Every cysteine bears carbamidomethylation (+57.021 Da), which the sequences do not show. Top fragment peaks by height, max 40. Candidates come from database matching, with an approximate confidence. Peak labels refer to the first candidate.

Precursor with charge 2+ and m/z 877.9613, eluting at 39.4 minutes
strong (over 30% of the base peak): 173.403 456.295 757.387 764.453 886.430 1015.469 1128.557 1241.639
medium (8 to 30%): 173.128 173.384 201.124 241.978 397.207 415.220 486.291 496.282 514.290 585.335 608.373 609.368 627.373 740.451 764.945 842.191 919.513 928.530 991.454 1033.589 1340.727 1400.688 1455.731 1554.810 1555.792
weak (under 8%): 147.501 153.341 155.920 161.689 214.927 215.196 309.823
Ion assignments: a2 173.128 | b2 201.124 | b4-H2O 397.207 | b4 415.220 | y4 456.295 | a5 486.291 | b5-H2O 496.282 | b5 514.290 | y5 585.335 | b6-H2O 609.368 | b6 627.373 | b7 740.451 | y7 757.387 | y8 886.430 | y9 1015.469 | y10 1128.557 | y11 1241.639 | y13 1455.731 | y14 1554.810
Likeliest peptide: TVVDVLIEEGN(+0.98)EPALR (confidence 98%)
Molecular formula: C76H127N19O28
Theoretical neutral mass: 1753.9098 Da
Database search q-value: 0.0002
Taxon: Ferrimicrobium acidiphilum
Measured neutral mass: 1753.908 Da

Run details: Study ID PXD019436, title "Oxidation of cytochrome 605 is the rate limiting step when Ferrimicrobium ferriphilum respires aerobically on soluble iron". The sample analysed here came from Ferrimicrobium acidiphilum DSM 19497. Conditions of this sample: run type: fraction series; strain: DSM 19497; material: cells; fraction: basic reverse phase fraction 05. Proteolysis: trypsin. Note that the data were acquired on Orbitrap Fusion with HCD fragmentation.